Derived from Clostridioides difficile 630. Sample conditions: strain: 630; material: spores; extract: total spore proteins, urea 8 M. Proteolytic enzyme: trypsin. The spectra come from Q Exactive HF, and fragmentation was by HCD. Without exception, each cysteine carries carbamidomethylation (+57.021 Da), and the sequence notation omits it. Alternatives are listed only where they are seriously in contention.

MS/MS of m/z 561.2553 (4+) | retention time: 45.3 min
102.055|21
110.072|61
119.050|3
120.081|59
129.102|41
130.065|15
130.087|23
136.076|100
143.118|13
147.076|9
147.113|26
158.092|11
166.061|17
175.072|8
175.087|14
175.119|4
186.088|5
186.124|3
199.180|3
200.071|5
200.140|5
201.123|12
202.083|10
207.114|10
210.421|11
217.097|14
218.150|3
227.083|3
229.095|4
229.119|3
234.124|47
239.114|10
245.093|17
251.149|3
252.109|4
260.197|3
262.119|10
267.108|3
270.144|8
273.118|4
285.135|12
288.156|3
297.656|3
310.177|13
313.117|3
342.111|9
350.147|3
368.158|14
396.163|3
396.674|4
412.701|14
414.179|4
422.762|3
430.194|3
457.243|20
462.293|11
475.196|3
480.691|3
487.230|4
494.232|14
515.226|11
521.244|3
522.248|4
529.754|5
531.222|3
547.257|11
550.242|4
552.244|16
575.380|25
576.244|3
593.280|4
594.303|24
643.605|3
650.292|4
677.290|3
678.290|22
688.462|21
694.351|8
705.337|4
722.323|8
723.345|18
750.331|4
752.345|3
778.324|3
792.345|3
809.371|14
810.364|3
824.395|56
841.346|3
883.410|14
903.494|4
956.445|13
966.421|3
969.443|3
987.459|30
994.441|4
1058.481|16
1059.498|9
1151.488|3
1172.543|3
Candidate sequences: {"NFNLHNNESNAYTEHFYK": 0.99}
Mods: none | Chemical formula: C100H136N28O32 | Monoisotopic mass: 2240.9875 Da | Precursor mass error: +2.0 ppm | Cleavages seen: 10 of 17 | Organism: Clostridioides difficile | Observed mass: 2240.992 Da | Residues whose order the peaks leave open: N1-F2, N3-S9
Assigned peaks: 102.055 -> immonium E | 110.072 -> immonium H | 120.081 -> immonium F | 129.102 -> y1-H2O | 130.087 -> y1-NH3 | 136.076 -> immonium Y | 147.076 -> y2-NH3(2+) | 147.113 -> y1 | 158.092 -> internal NA-CO | 186.088 -> internal NA | 202.083 -> internal SN | 229.095 -> internal NN | 234.124 -> a2 | 239.114 -> internal EH-CO | 245.093 -> b2-NH3 | 251.149 -> internal LH | 252.109 -> internal HN | 262.119 -> b2 | 267.108 -> internal EH | 273.118 -> internal SNA | 285.135 -> internal HF | 297.656 -> y4(2+) | 310.177 -> y2 | 350.147 -> internal TEH-H2O | 368.158 -> internal TEH | 412.701 -> y6(2+) | 414.179 -> internal EHF | 457.243 -> y3 | 494.232 -> y7(2+) | 515.226 -> internal TEHF | 521.244 -> y8-NH3(2+) | 529.754 -> y8(2+) | 531.222 -> internal YTEH | 594.303 -> y4 | 705.337 -> y5-H2O | 723.345 -> y5 | 824.395 -> y6 | 969.443 -> y7-H2O | 987.459 -> y7 | 1172.543 -> y9